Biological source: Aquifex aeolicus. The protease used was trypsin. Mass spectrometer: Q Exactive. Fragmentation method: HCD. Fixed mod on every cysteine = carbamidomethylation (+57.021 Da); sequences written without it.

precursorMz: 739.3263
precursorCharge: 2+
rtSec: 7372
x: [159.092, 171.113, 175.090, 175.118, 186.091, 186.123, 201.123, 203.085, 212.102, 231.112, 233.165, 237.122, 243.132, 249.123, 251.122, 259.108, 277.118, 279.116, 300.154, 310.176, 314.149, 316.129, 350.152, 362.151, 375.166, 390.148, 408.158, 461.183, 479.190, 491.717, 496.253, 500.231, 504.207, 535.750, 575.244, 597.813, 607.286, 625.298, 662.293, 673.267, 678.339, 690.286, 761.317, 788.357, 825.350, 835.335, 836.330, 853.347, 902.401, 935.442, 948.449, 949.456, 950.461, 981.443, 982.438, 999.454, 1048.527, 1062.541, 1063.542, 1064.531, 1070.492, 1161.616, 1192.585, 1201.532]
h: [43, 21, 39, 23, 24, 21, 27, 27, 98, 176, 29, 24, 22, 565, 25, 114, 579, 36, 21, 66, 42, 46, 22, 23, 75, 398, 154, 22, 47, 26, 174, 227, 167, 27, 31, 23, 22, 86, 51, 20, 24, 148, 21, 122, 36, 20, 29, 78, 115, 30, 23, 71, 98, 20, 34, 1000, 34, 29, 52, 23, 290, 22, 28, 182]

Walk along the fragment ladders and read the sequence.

The precursor has m/z 739.3263 and charge 2+, which gives a neutral mass of 1476.638 Da.

y series, read from the C-terminus, starting from water plus a proton (19.018):
y2 310.176: +291.158 = a mass that would fit K + Y
y3 496.253: +186.077 = W
y4 625.298: +129.045 = E
y5 788.357: +163.059 = Y
y6 902.401: +114.044 = N
y7 999.454: +97.053 = P
y8 1070.492: +71.038 = A
y9 1201.532: +131.040 = M
From the last y ion to the whole peptide (MH+): 276.11 = a mass that would fit E + F

b ladder, starting at 1.007 for a proton, read from the N-terminus:
b2 277.118: +276.111 = a mass that would fit E + F
b3 408.158: +131.040 = M
b4 479.190: +71.032 = A
b6 690.286: +211.096 = a mass that would fit N + P
b7 853.347: +163.061 = Y

From these steps alone: (276.111 Da)MAPNYEW(291.158 Da).

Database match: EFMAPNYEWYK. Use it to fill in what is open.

276.111 Da is EF, whose residues add up to 276.111.
291.158 Da is YK, whose residues add up to 291.158.
Calculated mass 1476.638 Da; observed 1476.638 Da.

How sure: 99%
Labelled peaks:
159.092  imm(W)
175.090  internal MA-CO
203.085  internal MA
212.102  internal PN
249.123  a(2)
251.122  internal FM-CO
259.108  b(2)-H2O
277.118  b(2)
279.116  internal FM
310.176  y(2)
316.129  internal EW
350.152  internal WY
375.166  internal PNY
390.148  b(3)-H2O
408.158  b(3)
461.183  b(4)-H2O
479.190  b(4)
491.717  y(7)-NH3++
496.253  y(3)
500.231  y(7)++
504.207  internal PNYE
535.750  y(8)++
607.286  y(4)-H2O
625.298  y(4)
662.293  a(6)
673.267  b(6)-NH3
690.286  b(6)
788.357  y(5)
835.335  b(7)-H2O
836.330  b(7)-NH3
853.347  b(7)
902.401  y(6)
981.443  y(7)-H2O
982.438  y(7)-NH3
999.454  y(7)
1070.492  y(8)
1201.532  y(9)